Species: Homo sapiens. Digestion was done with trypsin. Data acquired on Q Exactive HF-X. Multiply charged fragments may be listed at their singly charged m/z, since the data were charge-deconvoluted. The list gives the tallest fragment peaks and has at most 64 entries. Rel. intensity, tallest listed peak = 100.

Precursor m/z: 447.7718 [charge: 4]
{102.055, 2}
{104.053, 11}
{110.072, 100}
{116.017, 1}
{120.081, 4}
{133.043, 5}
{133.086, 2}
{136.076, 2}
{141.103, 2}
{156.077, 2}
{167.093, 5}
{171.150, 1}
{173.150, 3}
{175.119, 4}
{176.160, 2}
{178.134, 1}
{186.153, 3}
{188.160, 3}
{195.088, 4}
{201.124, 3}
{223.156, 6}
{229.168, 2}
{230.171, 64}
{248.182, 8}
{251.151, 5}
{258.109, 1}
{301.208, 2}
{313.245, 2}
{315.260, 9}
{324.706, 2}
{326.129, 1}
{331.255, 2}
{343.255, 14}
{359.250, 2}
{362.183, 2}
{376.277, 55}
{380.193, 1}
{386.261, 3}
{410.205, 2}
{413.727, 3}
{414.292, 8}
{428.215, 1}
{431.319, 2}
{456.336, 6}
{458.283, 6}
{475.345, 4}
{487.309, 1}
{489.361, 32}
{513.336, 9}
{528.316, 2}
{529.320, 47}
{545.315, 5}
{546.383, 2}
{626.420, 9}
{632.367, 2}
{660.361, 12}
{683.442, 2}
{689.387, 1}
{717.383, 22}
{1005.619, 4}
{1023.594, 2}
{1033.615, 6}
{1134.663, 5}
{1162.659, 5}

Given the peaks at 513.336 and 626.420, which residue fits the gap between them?
A residue mass of 113.084, that of leucine or isoleucine (L/I), matches the observed gap of 113.084.

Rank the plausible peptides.
(tmt)-LDSMK(tmt)ELHK(tmt) (99%)

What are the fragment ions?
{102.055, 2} immonium E
{104.053, 11} immonium M
{110.072, 100} immonium H
{116.017, 1} unknown
{120.081, 4} unknown
{133.043, 5} unknown
{133.086, 2} unknown
{136.076, 2} unknown
{141.103, 2} unknown
{156.077, 2} unknown
{167.093, 5} unknown
{171.150, 1} unknown
{173.150, 3} unknown
{175.119, 4} unknown
{176.160, 2} unknown
{178.134, 1} unknown
{186.153, 3} unknown
{188.160, 3} unknown
{195.088, 4} unknown
{201.124, 3} unknown
{223.156, 6} internal LH-CO
{229.168, 2} unknown
{230.171, 64} intact tag
{248.182, 8} unknown
{251.151, 5} internal LH
{258.109, 1} unknown
{301.208, 2} unknown
{313.245, 2} unknown
{315.260, 9} a1
{324.706, 2} unknown
{326.129, 1} unknown
{331.255, 2} unknown
{343.255, 14} b1
{359.250, 2} y1-NH3
{362.183, 2} internal ELH-H2O
{376.277, 55} y1
{380.193, 1} internal ELH
{386.261, 3} unknown
{410.205, 2} unknown
{413.727, 3} unknown
{414.292, 8} unknown
{428.215, 1} unknown
{431.319, 2} unknown
{456.336, 6} unknown
{458.283, 6} b2
{475.345, 4} unknown
{487.309, 1} internal K(tmt)E
{489.361, 32} unknown
{513.336, 9} y2
{528.316, 2} unknown
{529.320, 47} unknown
{545.315, 5} b3
{546.383, 2} unknown
{626.420, 9} y3
{632.367, 2} unknown
{660.361, 12} unknown
{683.442, 2} unknown
{689.387, 1} unknown
{717.383, 22} unknown
{1005.619, 4} a5
{1023.594, 2} unknown
{1033.615, 6} b5
{1134.663, 5} a6
{1162.659, 5} b6

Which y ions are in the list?
y1, y2 and y3.